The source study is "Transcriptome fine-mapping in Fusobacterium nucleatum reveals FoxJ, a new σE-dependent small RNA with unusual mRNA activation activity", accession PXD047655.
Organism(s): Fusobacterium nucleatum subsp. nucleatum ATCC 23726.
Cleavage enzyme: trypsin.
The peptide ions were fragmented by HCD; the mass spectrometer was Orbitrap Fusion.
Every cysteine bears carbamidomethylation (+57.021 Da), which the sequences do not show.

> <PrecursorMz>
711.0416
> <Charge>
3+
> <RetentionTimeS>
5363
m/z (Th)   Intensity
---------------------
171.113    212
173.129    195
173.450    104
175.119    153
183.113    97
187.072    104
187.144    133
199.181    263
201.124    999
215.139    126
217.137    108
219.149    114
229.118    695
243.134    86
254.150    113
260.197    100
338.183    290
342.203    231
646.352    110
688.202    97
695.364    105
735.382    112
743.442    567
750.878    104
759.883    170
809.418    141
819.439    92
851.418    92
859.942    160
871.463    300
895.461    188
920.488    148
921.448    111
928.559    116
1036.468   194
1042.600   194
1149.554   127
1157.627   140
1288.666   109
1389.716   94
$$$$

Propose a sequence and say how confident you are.
1. DLLATVETMDNGKPIRETK	99%

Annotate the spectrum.
201.12 a2, 229.12 b2, 342.20 b3, 695.36 y12 2+, 743.44 y6, 750.88 y13-H2O 2+, 759.88 y13 2+, 809.42 y14 2+, 859.94 y15 2+, 895.46 y16 2+, 928.56 y8, 1042.60 y9, 1157.63 y10, 1288.67 y11, 1389.72 y12
Another precursor seems to contribute: VAVLDADFQDAVR (2+), giving 171.11 b2, 175.12 y1, 735.38 y6, 921.45 y8, 1036.47 y9, 1149.55 y10